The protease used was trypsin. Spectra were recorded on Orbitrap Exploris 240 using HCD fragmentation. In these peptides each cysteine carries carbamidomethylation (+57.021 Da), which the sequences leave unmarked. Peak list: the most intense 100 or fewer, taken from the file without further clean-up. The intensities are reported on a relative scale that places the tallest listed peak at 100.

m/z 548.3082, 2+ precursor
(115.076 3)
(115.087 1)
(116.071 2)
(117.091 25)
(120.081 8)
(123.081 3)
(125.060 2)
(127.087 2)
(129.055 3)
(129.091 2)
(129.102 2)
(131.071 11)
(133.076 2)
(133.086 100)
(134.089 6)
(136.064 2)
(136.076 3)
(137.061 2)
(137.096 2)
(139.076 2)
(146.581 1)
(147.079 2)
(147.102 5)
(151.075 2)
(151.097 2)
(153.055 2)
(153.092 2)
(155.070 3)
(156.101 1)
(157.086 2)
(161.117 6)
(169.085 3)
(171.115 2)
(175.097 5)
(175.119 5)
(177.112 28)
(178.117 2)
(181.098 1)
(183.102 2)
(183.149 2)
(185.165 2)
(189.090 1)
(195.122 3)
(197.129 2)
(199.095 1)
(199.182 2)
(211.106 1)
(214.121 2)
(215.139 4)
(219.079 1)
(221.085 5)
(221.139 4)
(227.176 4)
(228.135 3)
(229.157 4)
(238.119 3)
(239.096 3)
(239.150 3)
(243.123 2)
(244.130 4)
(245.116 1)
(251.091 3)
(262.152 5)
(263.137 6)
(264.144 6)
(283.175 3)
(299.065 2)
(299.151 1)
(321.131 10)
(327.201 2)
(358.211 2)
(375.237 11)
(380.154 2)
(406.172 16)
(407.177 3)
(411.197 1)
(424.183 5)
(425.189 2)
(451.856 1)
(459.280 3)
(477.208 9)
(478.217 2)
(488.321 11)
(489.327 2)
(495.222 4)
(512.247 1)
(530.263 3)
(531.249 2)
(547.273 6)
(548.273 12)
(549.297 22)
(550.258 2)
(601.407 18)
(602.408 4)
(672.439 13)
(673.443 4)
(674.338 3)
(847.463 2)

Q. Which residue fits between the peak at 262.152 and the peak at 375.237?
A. Here the gap is 113.085, a match for leucine or isoleucine (L/I) with its residue mass of 113.084.

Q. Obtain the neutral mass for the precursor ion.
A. 1094.602 Da = 2 × (m/z − 1.00728).

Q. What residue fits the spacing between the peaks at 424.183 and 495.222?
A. Difference 71.039, in line with alanine (A) (residue mass 71.037).

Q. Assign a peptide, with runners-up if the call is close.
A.
#1 (-17.03)-QGGPTALILSR - highly likely

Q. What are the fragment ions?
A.
175.119 → y1
262.152 → y2
358.211 → y3-NH3
375.237 → y3
406.172 → b5-H2O
407.177 → b5-H2O isotope
424.183 → b5
425.189 → b5 isotope
477.208 → b6-H2O
488.321 → y4
489.327 → y4 isotope
495.222 → b6
601.407 → y5
602.408 → y5 isotope
672.439 → y6
673.443 → y6 isotope

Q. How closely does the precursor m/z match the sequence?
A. theoretical_mz=548.3115; error=-6.0 ppm.

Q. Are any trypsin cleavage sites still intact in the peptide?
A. No missed sites.

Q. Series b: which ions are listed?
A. b5 and b6.